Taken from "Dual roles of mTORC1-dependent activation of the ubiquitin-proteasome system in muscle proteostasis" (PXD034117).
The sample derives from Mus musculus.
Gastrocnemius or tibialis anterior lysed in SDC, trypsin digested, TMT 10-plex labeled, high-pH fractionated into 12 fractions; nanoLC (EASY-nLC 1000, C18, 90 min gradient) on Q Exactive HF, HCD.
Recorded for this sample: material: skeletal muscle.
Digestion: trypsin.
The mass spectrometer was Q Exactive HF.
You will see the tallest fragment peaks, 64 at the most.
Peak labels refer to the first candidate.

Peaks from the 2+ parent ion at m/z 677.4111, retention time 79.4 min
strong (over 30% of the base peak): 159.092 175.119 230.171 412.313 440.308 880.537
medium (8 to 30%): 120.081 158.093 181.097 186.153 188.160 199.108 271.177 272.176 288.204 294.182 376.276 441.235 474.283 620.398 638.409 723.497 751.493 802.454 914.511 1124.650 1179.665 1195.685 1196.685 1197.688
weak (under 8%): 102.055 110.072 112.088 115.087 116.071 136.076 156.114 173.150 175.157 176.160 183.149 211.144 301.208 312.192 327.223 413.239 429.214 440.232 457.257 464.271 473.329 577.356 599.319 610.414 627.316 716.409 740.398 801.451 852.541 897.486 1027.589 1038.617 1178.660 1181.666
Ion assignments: y1 = 175.119, y2 = 288.204, y3 = 474.283, y5 = 716.409, y7 = 914.511, y8 = 1027.589, b1 = 327.223, b2 = 440.308, b4 = 638.409, b5 = 751.493, b6 = 880.537, y1-NH3 = 158.093, y2-NH3 = 271.177, y3-NH3 = 457.257, y7-NH3 = 897.486, b4-H2O = 620.398, a2 = 412.313, a4 = 610.414, a5 = 723.497, a6 = 852.541, int. PT-H2O = 181.097, int. LP-CO = 183.149, int. PT = 199.108, int. LP = 211.144, int. LPT-H2O = 294.182, int. LPT = 312.192, int. IEW = 429.214, int. PTIE = 441.235, int. PTIEW = 627.316, int. PTIEWL = 740.398, imm. E = 102.055, imm. R-NH3 = 112.088, imm. W = 159.092, whole tag = 230.171
Candidate sequences:
  [+229.1629]-PLPTIEWLR [confident]
From protein: Titin (Ttn, A2ASS6) | Position in protein: 25442-25450 | Organism: Mus musculus | Neutral mass: 1352.808 Da | Order not shown by the fragments: P3-T4